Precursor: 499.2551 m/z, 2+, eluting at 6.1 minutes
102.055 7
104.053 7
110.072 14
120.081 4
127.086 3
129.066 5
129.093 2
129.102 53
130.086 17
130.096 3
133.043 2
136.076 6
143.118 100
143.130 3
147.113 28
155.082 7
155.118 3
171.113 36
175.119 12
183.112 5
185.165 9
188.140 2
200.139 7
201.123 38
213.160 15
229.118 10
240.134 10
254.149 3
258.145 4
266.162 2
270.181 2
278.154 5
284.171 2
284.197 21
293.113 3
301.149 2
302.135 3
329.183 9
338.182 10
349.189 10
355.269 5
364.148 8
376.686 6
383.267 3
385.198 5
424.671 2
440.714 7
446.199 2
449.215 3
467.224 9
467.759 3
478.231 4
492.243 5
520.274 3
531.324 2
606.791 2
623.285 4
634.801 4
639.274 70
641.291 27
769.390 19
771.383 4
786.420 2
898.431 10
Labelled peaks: y1 147.113, y2 278.154, y3 349.189, y4 478.231, y5 641.291, y6 769.390, y6^2 385.198, y7 898.431, b2 229.118, b4 520.274, y1-H2O 129.102, y1-NH3 130.086, y5-H2O 623.285, y6-NH3^2 376.686, y7-H2O^2 440.714, a2 201.123, internal YEA 364.148, internal KYEA 492.243, E immonium 102.055, M immonium 104.053, Y immonium 136.076
First choice: VEKYEAMK
Assignment confidence: 0.99
Not ruled out: none
PTMs: none
Monoisotopic mass: 996.4950 Da
Mass error: +0.6 ppm
Bond coverage: 7 of 7
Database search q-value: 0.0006
Residues the ladder does not order: none

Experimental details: The sample material stems from Salmo salar. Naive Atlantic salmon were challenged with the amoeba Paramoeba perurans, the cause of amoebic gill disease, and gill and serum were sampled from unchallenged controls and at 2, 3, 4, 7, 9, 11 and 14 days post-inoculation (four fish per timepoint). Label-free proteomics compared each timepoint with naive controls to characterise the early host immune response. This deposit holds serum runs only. Experimental condition: material: blood serum. The protease used was trypsin. Fragmentation: HCD; instrument: Q Exactive.